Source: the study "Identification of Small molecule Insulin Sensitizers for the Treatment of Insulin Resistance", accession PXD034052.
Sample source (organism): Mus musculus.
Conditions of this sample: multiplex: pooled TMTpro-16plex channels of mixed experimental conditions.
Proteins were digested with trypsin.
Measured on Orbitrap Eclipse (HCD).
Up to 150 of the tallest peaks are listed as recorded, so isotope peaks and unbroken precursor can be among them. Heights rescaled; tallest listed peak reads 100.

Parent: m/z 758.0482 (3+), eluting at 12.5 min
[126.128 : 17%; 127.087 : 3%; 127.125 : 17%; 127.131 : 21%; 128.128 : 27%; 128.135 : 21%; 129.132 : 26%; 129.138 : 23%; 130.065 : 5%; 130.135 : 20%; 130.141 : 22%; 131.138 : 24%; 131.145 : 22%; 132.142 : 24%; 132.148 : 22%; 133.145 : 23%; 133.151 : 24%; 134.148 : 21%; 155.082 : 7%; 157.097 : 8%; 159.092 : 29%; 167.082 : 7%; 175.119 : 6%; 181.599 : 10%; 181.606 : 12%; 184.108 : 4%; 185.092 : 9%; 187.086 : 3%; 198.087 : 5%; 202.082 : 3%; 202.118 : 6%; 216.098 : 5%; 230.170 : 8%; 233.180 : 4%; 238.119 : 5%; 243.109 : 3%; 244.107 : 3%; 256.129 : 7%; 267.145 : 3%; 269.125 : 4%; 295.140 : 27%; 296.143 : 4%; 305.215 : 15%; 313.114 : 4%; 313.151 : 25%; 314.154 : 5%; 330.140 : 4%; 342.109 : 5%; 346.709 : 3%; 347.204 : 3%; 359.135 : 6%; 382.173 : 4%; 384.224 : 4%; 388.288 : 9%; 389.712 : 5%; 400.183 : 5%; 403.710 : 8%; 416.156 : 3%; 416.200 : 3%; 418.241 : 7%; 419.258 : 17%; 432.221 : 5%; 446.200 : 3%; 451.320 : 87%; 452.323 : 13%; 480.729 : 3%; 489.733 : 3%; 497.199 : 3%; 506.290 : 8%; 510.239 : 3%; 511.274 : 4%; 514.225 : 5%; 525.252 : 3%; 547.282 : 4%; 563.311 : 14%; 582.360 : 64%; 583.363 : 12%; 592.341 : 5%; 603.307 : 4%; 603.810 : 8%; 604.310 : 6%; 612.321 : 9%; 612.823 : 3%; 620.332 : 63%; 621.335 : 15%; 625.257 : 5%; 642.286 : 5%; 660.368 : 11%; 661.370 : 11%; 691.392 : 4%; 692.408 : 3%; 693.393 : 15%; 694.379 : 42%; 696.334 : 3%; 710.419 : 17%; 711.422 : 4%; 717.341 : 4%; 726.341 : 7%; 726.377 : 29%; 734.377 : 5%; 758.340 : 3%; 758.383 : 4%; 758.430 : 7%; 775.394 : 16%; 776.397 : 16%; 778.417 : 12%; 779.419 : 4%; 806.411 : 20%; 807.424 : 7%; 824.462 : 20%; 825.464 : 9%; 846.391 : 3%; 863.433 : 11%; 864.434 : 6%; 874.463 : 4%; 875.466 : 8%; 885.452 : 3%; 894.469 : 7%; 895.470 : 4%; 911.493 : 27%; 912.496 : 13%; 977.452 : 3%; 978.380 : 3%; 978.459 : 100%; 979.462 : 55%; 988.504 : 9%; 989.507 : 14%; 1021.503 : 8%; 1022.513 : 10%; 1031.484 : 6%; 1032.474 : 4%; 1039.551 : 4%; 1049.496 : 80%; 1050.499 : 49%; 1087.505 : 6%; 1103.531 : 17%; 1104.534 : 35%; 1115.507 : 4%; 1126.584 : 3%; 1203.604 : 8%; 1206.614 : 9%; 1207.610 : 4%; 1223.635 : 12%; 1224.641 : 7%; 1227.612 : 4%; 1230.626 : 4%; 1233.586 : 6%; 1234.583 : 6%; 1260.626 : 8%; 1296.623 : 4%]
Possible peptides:
1) [+304.2071]-NSGGWGDAPSQSNQMK[+304.2071] (99%)
Modified residues: a TMTpro tag on the N-terminus and a TMTpro tag on K16; Calculated mass: 2271.1199 Da; Mass error: +1.3 ppm; Matched intensity: 75%; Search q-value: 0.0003; Protein: Trinucleotide repeat-containing gene 6B protein (Tnrc6b, Q8BKI2); Protein positions: 699-714; Protein's organism: Mus musculus; Precursor neutral mass: 2271.123 Da; Order taken from the database: none
Fragment ions: y1 at 451.320, y2 at 582.360, y3 at 710.419, y4 at 824.462, y5 at 911.493, y6 at 1039.551, y7 at 1126.584, y8 at 1223.635, y8^2 at 612.321, b1 at 419.258, b2 at 506.290, b3 at 563.311, b4 at 620.332, b5 at 806.411, b6 at 863.433, b7 at 978.459, b8 at 1049.496, b10 at 1233.586, y3-H2O at 692.408, y3-NH3 at 693.393, y5-NH3 at 894.469, y6-H2O^2 at 511.274, y8-NH3 at 1206.614, y8-NH3^2 at 603.810, b4-NH3 at 603.307, b8-H2O at 1031.484, b8-NH3 at 1032.474, a4 at 592.341, a5 at 778.417, a8 at 1021.503, int(PS-CO) at 157.097, int(PS-H2O) at 167.082, int(PS) at 185.092, int(SQ-H2O) at 198.087, int(SN) at 202.082, int(SQ) at 216.098, int(APS-H2O) at 238.119, int(NQ) at 243.109, int(GW) at 244.107, int(APS) at 256.129, int(PSQ-H2O) at 295.140, int(PSQ) at 313.151, int(QSN) at 330.140, int(WGD) at 359.135, int(PSQS) at 400.183, int(GWGD) at 416.156, int(PSQSN) at 514.225, int(PSQSNQ) at 642.286, imm. W at 159.092, whole tag at 305.215, reporter ion at 126.128, reporter ion at 127.125, reporter ion at 127.131, reporter ion at 128.128, reporter ion at 128.135, reporter ion at 129.132, reporter ion at 129.138, reporter ion at 130.135, reporter ion at 130.141, reporter ion at 131.138, reporter ion at 131.145, reporter ion at 132.142, reporter ion at 132.148, reporter ion at 133.145, reporter ion at 133.151, reporter ion at 134.148, int(PSQ-H2O) isotope at 296.143, int(PSQ) isotope at 314.154, y1 isotope at 452.323, y2 isotope at 583.363, y8-NH3^2 isotope at 604.310, y8^2 isotope at 612.823, b4 isotope at 621.335, y3 isotope at 711.422, a5 isotope at 779.419, y4 isotope at 825.464, b6 isotope at 864.434, y5-NH3 isotope at 895.470, y5 isotope at 912.496, b7 isotope at 979.462, a8 isotope at 1022.513, b8 isotope at 1050.499, y8-NH3 isotope at 1207.610, y8 isotope at 1224.641, b10 isotope at 1234.583